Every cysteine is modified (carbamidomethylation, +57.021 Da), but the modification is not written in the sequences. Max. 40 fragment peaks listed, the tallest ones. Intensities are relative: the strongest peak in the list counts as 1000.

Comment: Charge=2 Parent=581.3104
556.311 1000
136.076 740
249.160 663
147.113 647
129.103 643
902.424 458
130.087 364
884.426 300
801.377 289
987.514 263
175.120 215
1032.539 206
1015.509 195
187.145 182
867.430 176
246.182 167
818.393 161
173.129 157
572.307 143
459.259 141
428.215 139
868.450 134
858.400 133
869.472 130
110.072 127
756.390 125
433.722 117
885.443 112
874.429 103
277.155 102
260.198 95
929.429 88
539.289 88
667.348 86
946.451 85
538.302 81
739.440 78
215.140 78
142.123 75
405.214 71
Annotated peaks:
- y1, 147.113
- y2, 260.198
- b7, 801.377
- b8, 902.424
- b9, 1015.509
- y1-18, 129.103
- y1-17, 130.087
- a2, 173.129
- a8, 874.429
- a9, 987.514
- precursor-18^2+, 572.307
What it could be:
1) SLDREAETIK, probability 90%
Molecular formula: C48H84N14O19
Mass error: +2.2 ppm
Explained intensity: 37%
Cleavages seen: 3 of 9
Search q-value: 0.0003

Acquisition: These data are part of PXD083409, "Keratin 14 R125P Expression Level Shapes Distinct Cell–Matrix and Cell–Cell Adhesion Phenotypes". organism=Homo sapiens. Experimental condition: material: integrin adhesion complexes from keratinocytes; time: 72 h culture; extract: DTBP-crosslinked integrin adhesion complex isolation, in-gel trypsin digestion. Cleavage enzyme: trypsin. Spectra were acquired on Q Exactive HF.